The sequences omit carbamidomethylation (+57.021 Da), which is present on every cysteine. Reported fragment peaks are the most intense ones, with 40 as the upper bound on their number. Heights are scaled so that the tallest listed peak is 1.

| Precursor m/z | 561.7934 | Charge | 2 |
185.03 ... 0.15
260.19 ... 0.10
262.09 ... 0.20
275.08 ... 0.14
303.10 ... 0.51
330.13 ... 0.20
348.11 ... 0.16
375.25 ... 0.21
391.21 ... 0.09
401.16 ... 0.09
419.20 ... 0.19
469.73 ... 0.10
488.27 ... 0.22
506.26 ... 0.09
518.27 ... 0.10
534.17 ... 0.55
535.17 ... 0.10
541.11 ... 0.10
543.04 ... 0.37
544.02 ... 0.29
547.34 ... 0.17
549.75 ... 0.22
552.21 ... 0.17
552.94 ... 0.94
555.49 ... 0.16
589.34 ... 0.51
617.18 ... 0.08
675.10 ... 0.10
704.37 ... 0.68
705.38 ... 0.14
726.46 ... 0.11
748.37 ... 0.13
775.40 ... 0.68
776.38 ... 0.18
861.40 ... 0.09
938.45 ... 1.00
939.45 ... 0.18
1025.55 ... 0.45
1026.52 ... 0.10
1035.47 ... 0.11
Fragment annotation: [(185.03, "b2"), (262.09, "y2"), (330.13, "b3-18"), (348.11, "b3"), (375.25, "y3"), (391.21, "a4"), (401.16, "b4-18"), (419.20, "b4"), (469.73, "y8^2"), (488.27, "y4"), (534.17, "b5"), (535.17, "b5 iso1"), (552.94, "prec-18^2"), (589.34, "y5"), (617.18, "b6-18"), (704.37, "y6"), (705.38, "y6 iso1"), (748.37, "b7"), (775.40, "y7"), (776.38, "y7 iso1"), (861.40, "b8"), (938.45, "y8"), (939.45, "y8 iso1"), (1025.55, "y9"), (1026.52, "y9 iso1")]
Sequence: PSYADTLISR (confidence 99%)
PTMs: none
Mass error: +0.5 ppm
Backbone bonds with an ion: 8 of 9
Observed mass: 1121.572 Da
Peptide ends: one end was not made by the enzyme
Order taken from the database: S9-R10

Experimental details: Sample conditions: run type: standard; material: synthetic tryptic peptide pool. Spectra were recorded on Orbitrap Fusion ETD using CID fragmentation. Fragment m/z values are accurate only to about 0.5. The peptides are synthetic standards.